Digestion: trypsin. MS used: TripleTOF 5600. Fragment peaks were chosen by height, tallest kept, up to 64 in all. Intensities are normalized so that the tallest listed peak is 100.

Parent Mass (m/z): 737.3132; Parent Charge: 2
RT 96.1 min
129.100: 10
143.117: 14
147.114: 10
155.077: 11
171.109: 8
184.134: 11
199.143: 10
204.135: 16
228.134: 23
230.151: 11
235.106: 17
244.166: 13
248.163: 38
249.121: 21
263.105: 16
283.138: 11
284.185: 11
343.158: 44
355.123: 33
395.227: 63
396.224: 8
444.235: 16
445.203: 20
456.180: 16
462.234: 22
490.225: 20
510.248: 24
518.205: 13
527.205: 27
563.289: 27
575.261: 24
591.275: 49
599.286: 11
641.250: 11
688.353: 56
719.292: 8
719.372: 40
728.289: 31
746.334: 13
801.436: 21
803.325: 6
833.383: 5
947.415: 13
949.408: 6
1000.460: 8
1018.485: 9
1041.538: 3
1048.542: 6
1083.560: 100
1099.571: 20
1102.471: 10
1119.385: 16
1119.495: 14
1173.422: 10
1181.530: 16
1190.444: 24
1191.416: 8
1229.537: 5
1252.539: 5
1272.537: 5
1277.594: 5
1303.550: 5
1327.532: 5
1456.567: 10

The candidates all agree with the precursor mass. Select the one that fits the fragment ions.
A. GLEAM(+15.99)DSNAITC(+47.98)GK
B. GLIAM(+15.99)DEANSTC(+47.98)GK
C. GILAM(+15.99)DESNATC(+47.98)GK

C. Match counts for b and y ions: 6 for A, 10 for B and 14 for C.

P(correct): 0.90
Peaks accounted for:
147.114 → y(1)
204.135 → y(2)
355.123 → y(3)
456.180 → y(4)
527.205 → y(5)
641.250 → y(6)
728.289 → y(7)
1119.385 → y(10)
1190.444 → y(11)
746.334 → b(7)
833.383 → b(8)
947.415 → b(9)
1119.495 → b(11)
1327.532 → b(13)
1173.422 → y(11)-NH3
599.286 → b(6)-H2O
1000.460 → b(10)-H2O
1102.471 → b(11)-NH3
143.117 → a(2)